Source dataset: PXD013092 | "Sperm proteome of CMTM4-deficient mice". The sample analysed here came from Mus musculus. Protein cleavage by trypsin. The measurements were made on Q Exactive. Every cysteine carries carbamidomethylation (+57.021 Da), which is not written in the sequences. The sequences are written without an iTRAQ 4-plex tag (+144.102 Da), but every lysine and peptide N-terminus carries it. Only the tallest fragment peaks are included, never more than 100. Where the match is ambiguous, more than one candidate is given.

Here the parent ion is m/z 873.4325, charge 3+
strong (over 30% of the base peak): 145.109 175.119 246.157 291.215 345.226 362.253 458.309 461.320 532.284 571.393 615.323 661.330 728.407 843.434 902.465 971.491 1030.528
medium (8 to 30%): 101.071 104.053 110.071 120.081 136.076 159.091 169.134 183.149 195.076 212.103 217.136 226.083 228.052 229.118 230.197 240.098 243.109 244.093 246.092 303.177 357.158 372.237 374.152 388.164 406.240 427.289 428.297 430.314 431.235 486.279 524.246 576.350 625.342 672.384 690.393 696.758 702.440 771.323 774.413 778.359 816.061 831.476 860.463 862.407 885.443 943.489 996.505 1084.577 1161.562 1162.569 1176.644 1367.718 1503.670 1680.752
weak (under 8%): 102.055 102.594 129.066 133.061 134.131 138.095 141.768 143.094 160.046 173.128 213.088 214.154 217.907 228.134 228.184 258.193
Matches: {"INNEIDQLMNQMQQIETQQR": "99%"}
Calculated monoisotopic mass: 2617.2710 Da
Error: +1.8 ppm
Explained intensity: 43%
Species: Mus musculus
Order not fixed by the main ion series: M9-Q11
Ion assignments:
* 175.119 = y(1)
* 303.177 = y(2)
* 431.235 = y(3)
* 532.284 = y(4)
* 661.330 = y(5)
* 774.413 = y(6)
* 902.465 = y(7)
* 1030.528 = y(8)
* 1161.562 = y(9)
* 258.193 = b(1)
* 372.237 = b(2)
* 486.279 = b(3)
* 615.323 = b(4)
* 728.407 = b(5)
* 843.434 = b(6)
* 971.491 = b(7)
* 1084.577 = b(8)
* 885.443 = y(7)-NH3
* 230.197 = a(1)
* 374.152 = MNQ internal
* 388.164 = QMQ internal
* 101.071 = Imm-Q
* 102.055 = Imm-E
* 104.053 = Imm-M
* 145.109 = whole tag
* 1162.569 = y(9) 13C